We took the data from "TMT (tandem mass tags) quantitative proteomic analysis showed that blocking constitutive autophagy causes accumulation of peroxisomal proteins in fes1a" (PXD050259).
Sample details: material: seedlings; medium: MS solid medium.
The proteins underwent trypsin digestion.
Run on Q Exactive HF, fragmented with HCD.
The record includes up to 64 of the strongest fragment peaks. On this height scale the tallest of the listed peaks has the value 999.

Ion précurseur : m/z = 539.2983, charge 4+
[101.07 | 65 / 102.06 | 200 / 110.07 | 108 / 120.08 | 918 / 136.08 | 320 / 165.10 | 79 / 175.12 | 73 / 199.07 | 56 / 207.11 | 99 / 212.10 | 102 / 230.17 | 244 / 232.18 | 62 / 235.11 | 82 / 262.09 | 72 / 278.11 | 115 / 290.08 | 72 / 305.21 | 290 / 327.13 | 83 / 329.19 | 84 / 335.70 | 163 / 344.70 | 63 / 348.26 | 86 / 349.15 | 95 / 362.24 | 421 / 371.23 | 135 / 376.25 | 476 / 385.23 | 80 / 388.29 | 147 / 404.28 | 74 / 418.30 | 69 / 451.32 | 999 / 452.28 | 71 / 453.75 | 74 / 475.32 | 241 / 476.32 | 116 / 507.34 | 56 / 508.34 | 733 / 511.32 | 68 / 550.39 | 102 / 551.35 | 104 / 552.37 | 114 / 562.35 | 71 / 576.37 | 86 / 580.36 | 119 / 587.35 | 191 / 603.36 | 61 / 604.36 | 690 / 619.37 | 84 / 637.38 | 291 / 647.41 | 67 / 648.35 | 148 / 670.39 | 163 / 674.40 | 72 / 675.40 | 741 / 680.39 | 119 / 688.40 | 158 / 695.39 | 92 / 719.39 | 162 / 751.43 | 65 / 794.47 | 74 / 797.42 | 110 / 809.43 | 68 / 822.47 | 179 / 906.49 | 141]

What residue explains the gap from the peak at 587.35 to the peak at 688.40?
The gap amounts to 101.05; the matching residue is threonine (T) at residue mass 101.05.

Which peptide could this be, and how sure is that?
(tmtpro)-GPQTVAYNLPNDEK(tmtpro)
Confidence in the match: 0.99

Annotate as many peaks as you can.
  101.07 imm Q
  102.06 imm E
  136.08 imm Y
  305.21 intact tag
  327.13 internal PND
  349.15 internal AYN
  362.24 b1
  451.32 y1
  453.75 y5++
  562.35 y2-H2O
  580.36 y2
  587.35 b3
  670.39 b4-H2O
  688.40 b4
  695.39 y3
  809.43 y4
  906.49 y5
Probable co-eluting peptide: (tmtpro)-AVEAFC(cam)EGK(tmtpro) (3+), giving b2 475.32, y2 508.34, b3 604.36, y3 637.38, b4 675.40, y4 797.42, b5 822.47